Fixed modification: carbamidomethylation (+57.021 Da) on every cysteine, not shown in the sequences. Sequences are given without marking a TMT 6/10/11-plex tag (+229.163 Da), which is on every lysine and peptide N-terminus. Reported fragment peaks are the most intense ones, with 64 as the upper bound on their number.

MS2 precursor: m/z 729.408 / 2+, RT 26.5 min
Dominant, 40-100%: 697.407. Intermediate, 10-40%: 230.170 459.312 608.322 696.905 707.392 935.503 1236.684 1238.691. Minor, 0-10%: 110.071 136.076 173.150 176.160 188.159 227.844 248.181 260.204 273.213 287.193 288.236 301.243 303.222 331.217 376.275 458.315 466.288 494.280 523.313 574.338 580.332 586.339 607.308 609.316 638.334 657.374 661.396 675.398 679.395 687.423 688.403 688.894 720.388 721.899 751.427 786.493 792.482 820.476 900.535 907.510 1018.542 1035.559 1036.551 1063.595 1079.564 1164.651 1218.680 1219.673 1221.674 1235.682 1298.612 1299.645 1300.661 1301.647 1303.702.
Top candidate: TYNVLDM(+15.99)K
Match probability: 99%
Modifications: oxidation on M7
Formula: C59[13C]8H110N12[15N]2O19S
Monoisotopic mass: 1456.8001 Da
Matched intensity: 70%
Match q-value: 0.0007
Stretches of unproven order: none
Ions assigned: precursor-CH4SO(2+) 697.407 | tag ion 230.170 | b6 935.503 | y2-CH4SO 459.312 | b3 608.322 | b4 707.392 | b1 331.217 | y4-CH4SO 687.423 | b5 820.476 | y1 376.275 | a4 679.395 | y3-CH4SO 574.338 | y7-CH4SO 1063.595 | a6 907.510 | b2 494.280 | y6-CH4SO 900.535 | a2 466.288 | y2 523.313 | a1 303.222 | a3 580.332 | y5-CH4SO 786.493 | b7-CH4SO 1018.542 | a5 792.482 | y4 751.427 | Imm-Y 136.076 | y3 638.334

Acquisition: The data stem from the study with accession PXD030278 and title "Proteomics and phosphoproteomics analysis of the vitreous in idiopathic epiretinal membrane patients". Species: Homo sapiens. Sample details: material: vitreous humor. The digesting enzyme was trypsin. MS instrument: Orbitrap Exploris 480 | fragmentation: HCD.